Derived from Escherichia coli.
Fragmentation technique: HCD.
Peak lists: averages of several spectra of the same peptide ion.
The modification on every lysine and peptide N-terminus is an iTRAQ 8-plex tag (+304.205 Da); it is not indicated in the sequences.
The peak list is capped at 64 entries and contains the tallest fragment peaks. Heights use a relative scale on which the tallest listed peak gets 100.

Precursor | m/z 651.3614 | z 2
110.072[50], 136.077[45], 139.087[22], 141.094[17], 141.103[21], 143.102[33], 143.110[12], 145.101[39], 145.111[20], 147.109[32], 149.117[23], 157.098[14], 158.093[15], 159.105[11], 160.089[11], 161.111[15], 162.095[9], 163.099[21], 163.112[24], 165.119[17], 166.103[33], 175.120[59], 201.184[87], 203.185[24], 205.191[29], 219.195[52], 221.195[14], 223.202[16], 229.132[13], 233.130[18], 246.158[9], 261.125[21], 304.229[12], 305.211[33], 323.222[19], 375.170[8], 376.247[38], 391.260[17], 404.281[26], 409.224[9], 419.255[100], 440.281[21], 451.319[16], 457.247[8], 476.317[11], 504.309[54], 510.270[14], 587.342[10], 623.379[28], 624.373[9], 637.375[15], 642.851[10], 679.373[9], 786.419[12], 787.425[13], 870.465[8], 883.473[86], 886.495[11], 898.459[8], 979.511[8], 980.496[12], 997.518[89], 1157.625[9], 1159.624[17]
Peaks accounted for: 175.120 is y1, 246.158 is y2, 409.224 is y3, 510.270 is y4, 786.419 is y6, 883.473 is y7, 419.255 is b1, 679.373 is b3, 158.093 is y1-NH3, 229.132 is y2-NH3, 391.260 is a1, 642.851 is parent-NH3++, 136.077 is immonium Y, 305.211 is intact tag
Rank 1: NPYLTYAR (secure, 99%)
Theoretical neutral mass: 1300.7082 Da
Matched intensity: 27%
Source protein: UDP-3-O-(3-hydroxymyristoyl)glucosamine N-acyltransferase (lpxD, P21645)
Location: 78-85
Protein's organism: Escherichia coli